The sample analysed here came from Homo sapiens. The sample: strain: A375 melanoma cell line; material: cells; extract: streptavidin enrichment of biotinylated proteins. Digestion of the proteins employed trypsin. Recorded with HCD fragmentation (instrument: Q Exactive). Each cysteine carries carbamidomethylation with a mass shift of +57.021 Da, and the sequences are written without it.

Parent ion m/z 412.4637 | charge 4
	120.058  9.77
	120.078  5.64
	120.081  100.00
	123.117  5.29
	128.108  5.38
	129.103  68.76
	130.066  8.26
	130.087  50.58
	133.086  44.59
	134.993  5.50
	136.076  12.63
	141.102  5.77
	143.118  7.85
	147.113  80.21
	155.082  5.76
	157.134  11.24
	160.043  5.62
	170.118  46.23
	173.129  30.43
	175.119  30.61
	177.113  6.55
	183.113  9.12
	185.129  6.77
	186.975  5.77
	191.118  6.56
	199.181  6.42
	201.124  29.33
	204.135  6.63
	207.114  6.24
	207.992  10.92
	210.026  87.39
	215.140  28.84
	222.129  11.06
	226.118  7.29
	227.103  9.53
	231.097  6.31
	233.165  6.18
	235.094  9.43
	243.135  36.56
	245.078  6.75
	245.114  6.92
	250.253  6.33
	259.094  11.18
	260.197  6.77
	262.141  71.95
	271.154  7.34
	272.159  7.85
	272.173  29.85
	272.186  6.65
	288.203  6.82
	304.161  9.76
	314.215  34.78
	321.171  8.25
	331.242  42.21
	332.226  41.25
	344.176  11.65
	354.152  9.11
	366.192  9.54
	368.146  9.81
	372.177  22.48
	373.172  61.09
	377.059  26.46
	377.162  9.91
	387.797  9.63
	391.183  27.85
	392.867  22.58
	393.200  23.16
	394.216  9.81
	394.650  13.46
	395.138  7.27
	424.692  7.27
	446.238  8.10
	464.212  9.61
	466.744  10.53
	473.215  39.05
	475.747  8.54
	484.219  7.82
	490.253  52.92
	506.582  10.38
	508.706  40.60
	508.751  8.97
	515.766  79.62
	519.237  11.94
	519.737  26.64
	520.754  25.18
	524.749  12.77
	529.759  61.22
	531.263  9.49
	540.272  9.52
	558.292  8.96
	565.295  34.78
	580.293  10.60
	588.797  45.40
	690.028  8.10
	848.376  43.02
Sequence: IEEVPELPLVVEDK with a potassium ion in place of a proton (+37.956 Da) (unlocalised) [90%]
Taxon: Homo sapiens
Peak assignments: y1-H2O at 129.103, y1-NH3 at 130.087, y1 at 147.113, a2 at 215.140, b2 at 243.135, y2-NH3 at 245.114, y2 at 262.141, b3 at 372.177, y3-H2O at 373.172, y3 at 391.183, y4 at 490.253, y9-H2O 2+ at 531.263, y9 2+ at 540.272, y10-NH3 2+ at 580.293, y10 2+ at 588.797, b7 at 848.376